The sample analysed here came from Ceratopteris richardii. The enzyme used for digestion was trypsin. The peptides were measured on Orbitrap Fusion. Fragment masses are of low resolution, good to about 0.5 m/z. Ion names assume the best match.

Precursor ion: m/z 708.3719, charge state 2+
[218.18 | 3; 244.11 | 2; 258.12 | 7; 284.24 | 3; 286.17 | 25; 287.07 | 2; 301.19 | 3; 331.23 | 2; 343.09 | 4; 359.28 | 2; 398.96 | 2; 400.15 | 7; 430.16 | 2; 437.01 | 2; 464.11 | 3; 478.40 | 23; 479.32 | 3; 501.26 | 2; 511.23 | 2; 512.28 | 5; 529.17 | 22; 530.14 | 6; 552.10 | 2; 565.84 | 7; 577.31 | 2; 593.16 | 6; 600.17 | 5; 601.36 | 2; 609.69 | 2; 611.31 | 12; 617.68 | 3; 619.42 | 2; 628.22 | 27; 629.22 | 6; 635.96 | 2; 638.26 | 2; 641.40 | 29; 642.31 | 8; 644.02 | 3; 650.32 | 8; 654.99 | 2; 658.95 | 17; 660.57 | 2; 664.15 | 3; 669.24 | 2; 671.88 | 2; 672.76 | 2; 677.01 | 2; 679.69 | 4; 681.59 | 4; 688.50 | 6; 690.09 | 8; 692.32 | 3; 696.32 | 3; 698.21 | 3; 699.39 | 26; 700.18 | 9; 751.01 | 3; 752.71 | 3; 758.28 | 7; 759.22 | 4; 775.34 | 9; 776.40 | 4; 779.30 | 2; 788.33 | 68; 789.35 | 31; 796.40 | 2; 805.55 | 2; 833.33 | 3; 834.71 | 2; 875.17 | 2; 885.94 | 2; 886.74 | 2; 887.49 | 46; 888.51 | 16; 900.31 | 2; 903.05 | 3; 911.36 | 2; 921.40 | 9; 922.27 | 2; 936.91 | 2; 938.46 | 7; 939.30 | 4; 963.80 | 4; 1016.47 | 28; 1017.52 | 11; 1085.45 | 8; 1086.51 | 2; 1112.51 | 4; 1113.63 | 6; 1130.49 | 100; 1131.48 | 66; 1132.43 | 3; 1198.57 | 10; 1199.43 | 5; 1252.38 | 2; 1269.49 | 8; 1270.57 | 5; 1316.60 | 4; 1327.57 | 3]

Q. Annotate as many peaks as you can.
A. y2+ (218.18) | a2+ (258.12) | b2+ (286.17) | y3+ (331.23) | b3+ (400.15) | y4+ (478.40) | y4+ isotope (479.32) | a4+ (501.26) | b4-H2O+ (511.23) | b4+ (529.17) | b4+ isotope (530.14) | b5-NH3+ (611.31) | b5+ (628.22) | b5+ isotope (629.22) | y5+ (641.40) | y5+ isotope (642.31) | y10++ (658.95) | prec-H2O++ (699.39) | b6-NH3+ (758.28) | b6+ (775.34) | b6+ isotope (776.40) | y6+ (788.33) | y6+ isotope (789.35) | y7+ (887.49) | y7+ isotope (888.51) | b7-NH3+ (921.40) | b7-NH3+ isotope (922.27) | b7+ (938.46) | b7+ isotope (939.30) | y8+ (1016.47) | y8+ isotope (1017.52) | b8+ (1085.45) | b8+ isotope (1086.51) | y9-H2O+ (1112.51) | y9+ (1130.49) | y9+ isotope (1131.48) | b9+ (1198.57) | b9+ isotope (1199.43) | b10+ (1269.49) | b10+ isotope (1270.57) | y10+ (1316.60)

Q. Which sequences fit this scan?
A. {"VWNEVFYFLAK": 0.99}

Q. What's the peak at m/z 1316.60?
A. m/z 1316.60, ion y10+, the last 10 residues (WNEVFYFLAK), charge 1+.

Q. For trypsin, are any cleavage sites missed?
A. Missed cleavages: none.

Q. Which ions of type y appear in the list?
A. y2, y3, y4, y5, y6, y7, y8, y9 and y10.